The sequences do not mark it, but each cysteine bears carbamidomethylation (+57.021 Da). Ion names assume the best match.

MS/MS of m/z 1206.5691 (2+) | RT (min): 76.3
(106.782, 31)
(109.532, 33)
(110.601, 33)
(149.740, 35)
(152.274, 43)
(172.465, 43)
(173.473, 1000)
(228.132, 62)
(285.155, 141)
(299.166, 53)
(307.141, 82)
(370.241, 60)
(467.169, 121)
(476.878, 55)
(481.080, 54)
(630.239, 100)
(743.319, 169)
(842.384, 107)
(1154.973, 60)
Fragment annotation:
307.14  y2+
467.17  y3+
630.24  y4+
743.32  y5+
228.13  b2+
285.16  b3+
842.38  b9+
Top hit: VQGLQGSGDDTALNDVVLYCCK [probable]
Elemental formula: C100H162N28O37S2
Calculated monoisotopic mass: 2411.1097 Da
Error: +5.8 ppm
Explained intensity: 34%
Bond coverage: 7 of 21
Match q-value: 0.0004
Observed mass: 2411.124 Da
Residues the ladder does not order: V1-Q2, L4-D9, D10-V17, C21-K22

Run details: The material is from Labeo rohita. The sample: material: intestine tissue; treatment: vehicle (PBS injection); time: 48 hours post infection. Digestion enzyme: trypsin. Instrument: Orbitrap Fusion (fragmentation by HCD).